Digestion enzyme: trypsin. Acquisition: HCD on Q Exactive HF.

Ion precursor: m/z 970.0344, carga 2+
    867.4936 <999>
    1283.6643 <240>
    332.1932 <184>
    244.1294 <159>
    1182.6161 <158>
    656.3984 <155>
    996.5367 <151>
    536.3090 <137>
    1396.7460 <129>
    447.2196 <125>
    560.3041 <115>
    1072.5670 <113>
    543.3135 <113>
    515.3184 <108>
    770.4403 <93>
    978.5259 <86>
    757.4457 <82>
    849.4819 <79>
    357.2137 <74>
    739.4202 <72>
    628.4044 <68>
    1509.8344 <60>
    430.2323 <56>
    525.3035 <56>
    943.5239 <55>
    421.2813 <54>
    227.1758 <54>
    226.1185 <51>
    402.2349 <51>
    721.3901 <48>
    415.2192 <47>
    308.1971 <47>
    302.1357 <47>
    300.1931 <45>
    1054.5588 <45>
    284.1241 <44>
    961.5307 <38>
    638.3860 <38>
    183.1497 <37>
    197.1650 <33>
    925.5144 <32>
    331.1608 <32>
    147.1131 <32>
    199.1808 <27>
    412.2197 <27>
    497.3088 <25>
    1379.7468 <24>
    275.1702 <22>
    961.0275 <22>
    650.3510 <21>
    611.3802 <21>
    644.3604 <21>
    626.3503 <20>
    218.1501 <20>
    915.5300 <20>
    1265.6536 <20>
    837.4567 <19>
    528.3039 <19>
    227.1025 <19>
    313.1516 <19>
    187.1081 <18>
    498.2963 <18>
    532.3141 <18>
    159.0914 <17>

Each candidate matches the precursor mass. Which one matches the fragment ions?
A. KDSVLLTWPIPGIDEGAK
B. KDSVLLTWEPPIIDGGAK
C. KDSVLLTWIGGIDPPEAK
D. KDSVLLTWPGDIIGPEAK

B

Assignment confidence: firm
Explained peaks:
y9: 867.4936
y12: 1283.6643
y4: 332.1932
b2: 244.1294
y11: 1182.6161
b6: 656.3984
y10: 996.5367
int(PPIID): 536.3090
y13: 1396.7460
y5: 447.2196
y6: 560.3041
b9: 1072.5670
b5: 543.3135
a5: 515.3184
y8: 770.4403
y10-18: 978.5259
b7: 757.4457
y9-18: 849.4819
a6: 628.4044
y14: 1509.8344
b4: 430.2323
b5-18: 525.3035
b8: 943.5239
int(PPII): 421.2813
int(LL): 227.1758
b2-18: 226.1185
a4: 402.2349
int(DSVL): 415.2192
int(PPI): 308.1971
int(DSV): 302.1357
int(SVL): 300.1931
b9-18: 1054.5588
int(DSV-18): 284.1241
precursor-18^2 isotope: 961.5307
b6-18: 638.3860
b8-18: 925.5144
b3: 331.1608
y1: 147.1131
int(LL-28): 199.1808
b4-18: 412.2197
b12: 1379.7468
y3: 275.1702
precursor-18^2: 961.0275
y2: 218.1501
a8: 915.5300
y12-18: 1265.6536
b2-17: 227.1025
b3-18: 313.1516
int(SV): 187.1081
imm W: 159.0914